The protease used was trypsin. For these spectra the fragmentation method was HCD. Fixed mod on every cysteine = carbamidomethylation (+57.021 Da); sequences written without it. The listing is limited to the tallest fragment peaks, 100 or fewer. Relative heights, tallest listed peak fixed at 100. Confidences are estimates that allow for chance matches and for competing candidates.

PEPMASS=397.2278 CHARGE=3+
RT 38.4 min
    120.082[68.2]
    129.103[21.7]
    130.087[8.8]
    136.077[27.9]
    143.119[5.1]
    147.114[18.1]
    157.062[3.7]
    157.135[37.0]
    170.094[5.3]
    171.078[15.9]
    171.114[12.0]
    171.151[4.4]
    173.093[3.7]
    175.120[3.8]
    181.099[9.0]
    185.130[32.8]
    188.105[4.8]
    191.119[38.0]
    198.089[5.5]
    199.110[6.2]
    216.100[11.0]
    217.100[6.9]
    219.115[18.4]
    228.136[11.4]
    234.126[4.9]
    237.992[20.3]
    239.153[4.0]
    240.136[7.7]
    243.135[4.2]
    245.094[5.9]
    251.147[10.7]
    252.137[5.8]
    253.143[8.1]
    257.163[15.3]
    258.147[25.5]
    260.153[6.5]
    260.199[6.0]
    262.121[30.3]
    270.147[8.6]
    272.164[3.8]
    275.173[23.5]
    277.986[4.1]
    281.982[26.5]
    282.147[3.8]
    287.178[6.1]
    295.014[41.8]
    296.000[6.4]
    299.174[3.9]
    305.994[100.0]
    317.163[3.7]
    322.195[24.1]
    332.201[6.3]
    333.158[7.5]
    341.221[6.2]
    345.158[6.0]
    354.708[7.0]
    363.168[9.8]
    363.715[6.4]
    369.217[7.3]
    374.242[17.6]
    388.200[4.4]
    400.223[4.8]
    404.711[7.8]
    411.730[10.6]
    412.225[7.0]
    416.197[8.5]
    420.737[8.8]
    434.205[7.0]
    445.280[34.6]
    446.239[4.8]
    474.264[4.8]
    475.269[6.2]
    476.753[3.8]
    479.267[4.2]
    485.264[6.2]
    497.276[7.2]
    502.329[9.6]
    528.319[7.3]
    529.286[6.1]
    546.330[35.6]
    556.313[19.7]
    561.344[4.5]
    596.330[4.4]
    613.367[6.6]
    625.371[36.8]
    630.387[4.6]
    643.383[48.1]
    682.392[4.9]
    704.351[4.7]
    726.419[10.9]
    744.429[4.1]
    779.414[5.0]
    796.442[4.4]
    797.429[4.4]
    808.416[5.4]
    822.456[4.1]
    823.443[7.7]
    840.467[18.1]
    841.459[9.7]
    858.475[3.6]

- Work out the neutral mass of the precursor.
  1188.662 Da, where the mass equals 3 times (m/z − 1.00728).

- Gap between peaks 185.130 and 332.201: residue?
  Observed 147.071, residue mass 147.068, matched to phenylalanine (F).

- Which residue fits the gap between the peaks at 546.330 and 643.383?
  The match is proline (P): gap 97.053, residue mass 97.053.

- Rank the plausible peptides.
  1) IAFNTPTAVQK, probability 0.99

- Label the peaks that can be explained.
  120.08 → immonium F
643.38 → y6
157.14 → a2
625.37 → y6-H2O
546.33 → y5
445.28 → y4
185.13 → b2
258.15 → y2-NH3
322.20 → y6++
275.17 → y2
129.10 → y1-H2O
147.11 → y1
840.47 → y8-H2O
374.24 → y3
257.16 → y2-H2O
726.42 → y7-H2O
363.17 → int. FNT
130.09 → y1-NH3
420.74 → y8-H2O++
270.15 → int. PTA
333.16 → int. AFN
369.22 → int. PTAV
528.32 → y5-H2O
497.28 → int. PTAVQ
434.21 → int. AFNT
363.72 → y7-H2O++
332.20 → b3
529.29 → b5-H2O
345.16 → int. FNT-H2O
252.14 → int. PTA-H2O
446.24 → b4
400.22 → int. TAVQ
744.43 → y7
299.17 → int. AVQ
272.16 → int. TAV
858.48 → y8

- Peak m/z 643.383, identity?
  At m/z 643.383 the ion is y6, which denotes the last 6 residues (PTAVQK), charge 1+.

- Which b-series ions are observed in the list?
  b2, b3 and b4.